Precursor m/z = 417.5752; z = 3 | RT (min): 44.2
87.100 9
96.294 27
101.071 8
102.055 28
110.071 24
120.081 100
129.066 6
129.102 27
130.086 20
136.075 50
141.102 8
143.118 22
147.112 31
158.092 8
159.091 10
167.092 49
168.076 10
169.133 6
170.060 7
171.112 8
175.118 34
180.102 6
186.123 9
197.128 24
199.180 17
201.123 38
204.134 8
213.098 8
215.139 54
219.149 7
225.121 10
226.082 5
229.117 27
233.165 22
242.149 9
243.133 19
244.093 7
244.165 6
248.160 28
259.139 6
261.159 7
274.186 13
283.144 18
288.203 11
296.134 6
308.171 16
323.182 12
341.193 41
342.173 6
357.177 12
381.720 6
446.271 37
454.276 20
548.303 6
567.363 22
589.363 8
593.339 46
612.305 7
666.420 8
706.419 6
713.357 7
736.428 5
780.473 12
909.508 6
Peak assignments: 102.055 immonium E; 110.071 immonium H; 129.102 y1-H2O; 130.086 y1-NH3; 147.112 y1; 201.123 a2; 229.117 b2; 323.182 y2-H2O; 341.193 y2; 357.177 internal LEN; 454.276 y3; 567.363 y4; 666.420 y5; 780.473 y6; 909.508 y7
Likeliest peptide: VELENVLLH[Carbamidomethyl]K
Match confidence: 0.75

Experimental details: Origin (species): Escherichia coli. For digestion, trypsin was used. Acquisition: HCD on Q Exactive.